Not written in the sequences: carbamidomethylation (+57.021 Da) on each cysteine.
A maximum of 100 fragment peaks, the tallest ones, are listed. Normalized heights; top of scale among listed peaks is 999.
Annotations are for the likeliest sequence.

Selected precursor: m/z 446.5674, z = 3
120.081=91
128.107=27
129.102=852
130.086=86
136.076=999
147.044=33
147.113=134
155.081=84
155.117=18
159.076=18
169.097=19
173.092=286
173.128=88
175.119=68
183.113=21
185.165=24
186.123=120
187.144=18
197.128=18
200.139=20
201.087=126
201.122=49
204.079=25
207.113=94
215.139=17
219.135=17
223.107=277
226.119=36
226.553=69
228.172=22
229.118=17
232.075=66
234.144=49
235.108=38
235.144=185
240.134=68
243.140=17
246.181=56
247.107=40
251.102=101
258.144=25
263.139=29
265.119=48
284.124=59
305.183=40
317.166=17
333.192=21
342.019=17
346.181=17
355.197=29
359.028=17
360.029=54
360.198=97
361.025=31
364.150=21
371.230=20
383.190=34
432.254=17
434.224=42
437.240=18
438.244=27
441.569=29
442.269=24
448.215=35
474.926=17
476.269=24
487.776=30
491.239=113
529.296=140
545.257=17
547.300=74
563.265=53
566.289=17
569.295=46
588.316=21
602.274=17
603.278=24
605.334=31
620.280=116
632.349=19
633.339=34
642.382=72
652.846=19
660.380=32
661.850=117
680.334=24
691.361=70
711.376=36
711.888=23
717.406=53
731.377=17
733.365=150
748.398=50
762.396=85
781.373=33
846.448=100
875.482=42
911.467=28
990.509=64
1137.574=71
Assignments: 136.076 Imm-Y; 175.119 y1; 207.113 a2; 235.108 b2; 360.198 y3; 364.150 b3; 371.230 internal EKI; 487.776 y8(2+); 491.239 y4; 602.274 y5-H2O; 605.334 b5; 620.280 y5; 733.365 y6; 846.448 y7
First choice: YAEKIIEMGQR
Certainty: confident
Chemical formula: C58H96N16O18S
Calculated mass: 1336.6809 Da
Mass error: -0.4 ppm
Explained intensity: 27%
Organism: Fervidobacterium pennivorans
Observed mass: 1336.680 Da
Order not fixed by the main ion series: Y1-A2, G9-Q10

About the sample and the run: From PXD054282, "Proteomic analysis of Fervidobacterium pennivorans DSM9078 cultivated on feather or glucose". Sample organism: Fervidobacterium pennivorans DSM 9078. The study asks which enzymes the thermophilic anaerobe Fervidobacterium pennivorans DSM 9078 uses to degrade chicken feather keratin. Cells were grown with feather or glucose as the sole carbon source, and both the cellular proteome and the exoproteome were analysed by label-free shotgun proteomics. The sample: strain: DSM 9078; genome: CP003260. Digest: trypsin. Measured on Orbitrap Exploris 480.